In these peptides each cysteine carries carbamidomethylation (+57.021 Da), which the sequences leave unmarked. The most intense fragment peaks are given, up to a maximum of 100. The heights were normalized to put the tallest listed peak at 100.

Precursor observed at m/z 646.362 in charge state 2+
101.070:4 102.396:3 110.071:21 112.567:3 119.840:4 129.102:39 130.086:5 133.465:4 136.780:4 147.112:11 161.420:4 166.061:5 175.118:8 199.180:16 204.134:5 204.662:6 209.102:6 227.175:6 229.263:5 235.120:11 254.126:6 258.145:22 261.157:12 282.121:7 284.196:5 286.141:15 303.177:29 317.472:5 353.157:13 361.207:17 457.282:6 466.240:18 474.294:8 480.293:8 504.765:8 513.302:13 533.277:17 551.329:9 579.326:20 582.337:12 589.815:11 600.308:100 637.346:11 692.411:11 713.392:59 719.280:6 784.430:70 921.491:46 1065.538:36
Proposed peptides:
* LLGSHALPAEQR (prob. 0.99)
Molecular formula: C56H94N18O17 | Cleavages seen: 9 of 11 | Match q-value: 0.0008 | Stretches of unproven order: P8-E10
Fragment ions: immonium Q (101.070), immonium H (110.071), y1 (175.118), a2 (199.180), internal HA (209.102), b2 (227.175), internal LGS (258.145), internal GSH (282.121), b3 (284.196), y2 (303.177), internal GSHA (353.157), y9²⁺ (504.765), y10²⁺ (533.277), a6 (551.329), b6 (579.326), y11²⁺ (589.815), y5 (600.308), precursor-H2O²⁺ (637.346), b7 (692.411), y6 (713.392), y7 (784.430), y8 (921.491), y10 (1065.538)

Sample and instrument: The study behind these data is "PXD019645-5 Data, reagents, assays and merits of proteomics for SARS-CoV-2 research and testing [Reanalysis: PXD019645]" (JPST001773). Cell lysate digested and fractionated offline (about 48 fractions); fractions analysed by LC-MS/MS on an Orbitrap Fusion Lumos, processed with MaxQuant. Protease: trypsin. The experiment used Orbitrap Fusion Lumos as its mass spectrometer.